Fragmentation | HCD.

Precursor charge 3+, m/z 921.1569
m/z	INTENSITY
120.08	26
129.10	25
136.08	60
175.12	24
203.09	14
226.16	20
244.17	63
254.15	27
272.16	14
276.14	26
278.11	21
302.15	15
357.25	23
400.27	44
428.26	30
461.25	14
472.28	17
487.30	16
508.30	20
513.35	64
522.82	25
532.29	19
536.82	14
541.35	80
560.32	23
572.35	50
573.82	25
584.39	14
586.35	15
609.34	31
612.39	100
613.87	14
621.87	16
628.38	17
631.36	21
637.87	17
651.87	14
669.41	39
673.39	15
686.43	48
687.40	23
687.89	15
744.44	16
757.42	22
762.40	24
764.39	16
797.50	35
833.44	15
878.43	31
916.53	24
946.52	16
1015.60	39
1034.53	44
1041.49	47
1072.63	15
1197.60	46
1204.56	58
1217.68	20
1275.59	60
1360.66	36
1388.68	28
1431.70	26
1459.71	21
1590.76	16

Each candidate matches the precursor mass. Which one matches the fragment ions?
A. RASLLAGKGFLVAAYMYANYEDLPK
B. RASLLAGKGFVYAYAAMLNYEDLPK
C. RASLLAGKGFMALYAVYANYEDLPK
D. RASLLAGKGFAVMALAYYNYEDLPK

D, i.e. RASLLAGKGFAVMALAYYNYEDLPK.

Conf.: 99%
Annotated peaks: 612.39 -> b6 | 541.35 -> b5 | 513.35 -> a5 | 244.17 -> y2 | 1275.59 -> y10 | 136.08 -> immonium Y | 1204.56 -> y9 | 1041.49 -> y8 | 400.27 -> a4 | 669.41 -> b7 | 797.50 -> b8 | 878.43 -> y7 | 428.26 -> b4 | 1388.68 -> y11 | 254.15 -> ASL-H2O internal | 120.08 -> immonium F | 276.14 -> GFA internal | 129.10 -> y1-H2O | 357.25 -> y3 | 1459.71 -> y12 | 278.11 -> YN internal | 226.16 -> y2-H2O | 472.28 -> y4 | 1590.76 -> y13 | 764.39 -> y6 | 586.35 -> b12^2 | 1072.63 -> b11 | 302.15 -> AVM internal | 584.39 -> a6 | 536.82 -> b11^2 | 651.87 -> b13^2 | 272.16 -> ASL internal | 203.09 -> MA internal